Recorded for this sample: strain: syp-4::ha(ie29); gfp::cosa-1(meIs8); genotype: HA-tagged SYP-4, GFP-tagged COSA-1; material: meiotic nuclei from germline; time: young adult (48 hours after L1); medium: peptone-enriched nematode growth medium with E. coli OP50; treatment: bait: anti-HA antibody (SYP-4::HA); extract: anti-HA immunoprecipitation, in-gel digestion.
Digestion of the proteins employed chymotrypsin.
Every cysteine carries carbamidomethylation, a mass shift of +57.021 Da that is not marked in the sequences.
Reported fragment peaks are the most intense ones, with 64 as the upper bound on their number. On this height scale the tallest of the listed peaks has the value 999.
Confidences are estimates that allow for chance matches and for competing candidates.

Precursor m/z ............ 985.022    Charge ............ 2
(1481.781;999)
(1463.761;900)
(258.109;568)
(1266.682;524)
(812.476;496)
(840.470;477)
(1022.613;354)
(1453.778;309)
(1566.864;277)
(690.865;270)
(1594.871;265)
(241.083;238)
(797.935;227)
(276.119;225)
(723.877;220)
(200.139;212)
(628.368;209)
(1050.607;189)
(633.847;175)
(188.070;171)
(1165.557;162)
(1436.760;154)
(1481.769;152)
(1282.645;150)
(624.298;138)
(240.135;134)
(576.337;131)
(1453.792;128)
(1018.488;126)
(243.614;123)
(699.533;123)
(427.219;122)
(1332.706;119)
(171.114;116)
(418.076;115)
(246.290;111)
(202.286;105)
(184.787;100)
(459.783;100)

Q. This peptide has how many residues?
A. It contains 18 residues.

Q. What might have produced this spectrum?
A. AKVDGNRVPITDNTIVEQ
How sure: 99%
Competing matches: -

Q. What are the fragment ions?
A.
| m/z | ion |
|---|---|
| 276.119 | y_2 |
| 200.139 | b_2 |
| 840.470 | b_8 |
| 1050.607 | b_10 |
| 576.337 | b_11^2 |
| 1266.682 | b_12 |
| 633.847 | b_12^2 |
| 690.865 | b_13^2 |
| 1481.769 | b_14 |
| 1594.871 | b_15 |
| 797.935 | b_15^2 |
| 258.109 | y_2-H2O |
| 1463.761 | b_14-H2O |
| 812.476 | a_8 |
| 1022.613 | a_10 |
| 1453.778 | a_14 |
| 1566.864 | a_15 |
| 427.219 | internal PITD |

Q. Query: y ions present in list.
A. y2.

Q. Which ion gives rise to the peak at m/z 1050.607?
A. The ion observed at m/z 1050.607 is b_10. It represents the first 10 residues (AKVDGNRVPI), charge 1+.